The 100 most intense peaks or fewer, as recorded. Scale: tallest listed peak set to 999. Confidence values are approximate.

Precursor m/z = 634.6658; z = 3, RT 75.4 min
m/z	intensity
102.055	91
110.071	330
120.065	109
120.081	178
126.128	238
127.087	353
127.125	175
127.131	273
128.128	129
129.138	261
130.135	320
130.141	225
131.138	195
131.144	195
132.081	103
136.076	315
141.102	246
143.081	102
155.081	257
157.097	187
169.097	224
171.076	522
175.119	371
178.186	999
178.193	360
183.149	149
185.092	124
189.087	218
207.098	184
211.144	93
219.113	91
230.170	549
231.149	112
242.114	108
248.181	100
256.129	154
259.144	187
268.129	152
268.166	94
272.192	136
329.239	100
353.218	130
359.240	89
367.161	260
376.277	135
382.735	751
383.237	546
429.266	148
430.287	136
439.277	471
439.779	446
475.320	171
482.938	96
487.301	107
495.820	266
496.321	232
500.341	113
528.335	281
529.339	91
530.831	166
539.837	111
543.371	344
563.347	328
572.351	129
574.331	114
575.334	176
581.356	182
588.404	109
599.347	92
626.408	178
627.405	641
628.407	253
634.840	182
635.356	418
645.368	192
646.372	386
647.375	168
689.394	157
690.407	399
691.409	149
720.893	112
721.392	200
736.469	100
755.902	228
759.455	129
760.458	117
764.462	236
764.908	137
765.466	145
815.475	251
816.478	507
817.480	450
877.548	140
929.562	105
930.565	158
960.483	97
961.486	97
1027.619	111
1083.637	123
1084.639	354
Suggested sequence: [+229.1629]-AQVVHLLSTM[+15.9949]DSPAST, probability 0.99
Elemental formula: C78[13C]4H137N20[15N]O28S; Theoretical neutral mass: 1900.9767 Da; Precursor error: -0.6 ppm; Share of listed intensity explained: 39%; Bonds covered: 9 of 15; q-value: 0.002; Protein match: Acetyl-CoA carboxylase 2 (ACACB, O00763); Protein's organism: Homo sapiens; Observed mass: 1900.976 Da; Order taken from the database: A1-Q2, S8-D11, S12-A14
Identified fragments:
| m/z | ion |
|---|---|
| 102.06 | y1-H2O |
| 110.07 | imm. H |
| 120.07 | y1 |
| 126.13 | reporter ion |
| 127.13 | reporter ion |
| 127.13 | reporter ion |
| 128.13 | reporter ion |
| 129.14 | reporter ion |
| 130.14 | reporter ion |
| 130.14 | reporter ion |
| 131.14 | reporter ion |
| 131.14 | reporter ion |
| 189.09 | y2-H2O |
| 207.10 | y2 |
| 230.17 | intact tag |
| 256.13 | int(SPA) |
| 382.74 | b5²⁺ |
| 383.24 | b5²⁺+i |
| 429.27 | b2 |
| 439.28 | b6²⁺ |
| 439.78 | b6²⁺+i |
| 487.30 | b7-NH3²⁺ |
| 495.82 | b7²⁺ |
| 496.32 | b7²⁺+i |
| 500.34 | a3 |
| 528.34 | b3 |
| 529.34 | b3+i |
| 627.41 | b4 |
| 628.41 | b4+i |
| 720.89 | b11²⁺ |
| 736.47 | a5 |
| 764.46 | b5 |
| 765.47 | b5+i |
| 877.55 | b6 |

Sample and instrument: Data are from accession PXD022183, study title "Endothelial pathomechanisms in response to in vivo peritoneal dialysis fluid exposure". This sample is of Homo sapiens origin. The peptides result from digestion with trypsin. Mass spectrometer: Q Exactive. Fragmentation method: HCD.